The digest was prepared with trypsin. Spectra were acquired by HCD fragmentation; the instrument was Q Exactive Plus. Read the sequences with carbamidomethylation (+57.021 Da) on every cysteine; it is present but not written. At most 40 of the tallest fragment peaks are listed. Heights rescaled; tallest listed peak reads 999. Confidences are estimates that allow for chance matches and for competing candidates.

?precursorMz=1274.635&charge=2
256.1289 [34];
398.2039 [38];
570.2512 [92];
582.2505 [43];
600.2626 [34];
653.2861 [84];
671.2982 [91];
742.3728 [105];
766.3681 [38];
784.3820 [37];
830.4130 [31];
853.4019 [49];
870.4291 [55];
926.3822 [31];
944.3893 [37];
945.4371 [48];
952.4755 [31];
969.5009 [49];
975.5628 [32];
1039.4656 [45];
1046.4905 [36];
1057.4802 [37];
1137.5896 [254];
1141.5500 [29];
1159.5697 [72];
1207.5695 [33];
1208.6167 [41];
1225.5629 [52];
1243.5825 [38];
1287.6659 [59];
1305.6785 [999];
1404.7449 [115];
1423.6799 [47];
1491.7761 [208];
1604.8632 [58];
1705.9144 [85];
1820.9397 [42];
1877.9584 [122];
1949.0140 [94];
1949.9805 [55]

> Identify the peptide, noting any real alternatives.
GDTPASAAGDTLSVPAPAVQHEDTIK (firm, 99%)

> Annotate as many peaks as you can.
{"1305.68": "y12+", "1137.59": "y10+", "1491.78": "y14+", "1877.96": "y18+", "1404.74": "y13+", "742.37": "y6+", "1949.01": "y19+", "671.30": "b8+", "1705.91": "y16+", "653.29": "b8-H2O+", "1287.67": "y12-H2O+", "1604.86": "y15+", "870.43": "y7+", "1225.56": "b14-H2O+", "853.40": "y7-NH3+", "969.50": "y8+", "1039.47": "b12-H2O+", "582.25": "b7-H2O+", "1820.94": "y17+", "1208.62": "y11+", "398.20": "int(PASAA)", "1243.58": "b14+", "944.39": "b11+", "1057.48": "b12+", "600.26": "b7+", "256.13": "int(PAS)", "926.38": "b11-H2O+", "952.48": "y8-NH3+"}

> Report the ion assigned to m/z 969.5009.
The ion y8+ accounts for m/z 969.5009: the last 8 residues (VQHEDTIK), charge 1+.

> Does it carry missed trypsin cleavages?
Missed sites: 0.

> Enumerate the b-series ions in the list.
b7, b8, b11, b12 and b14.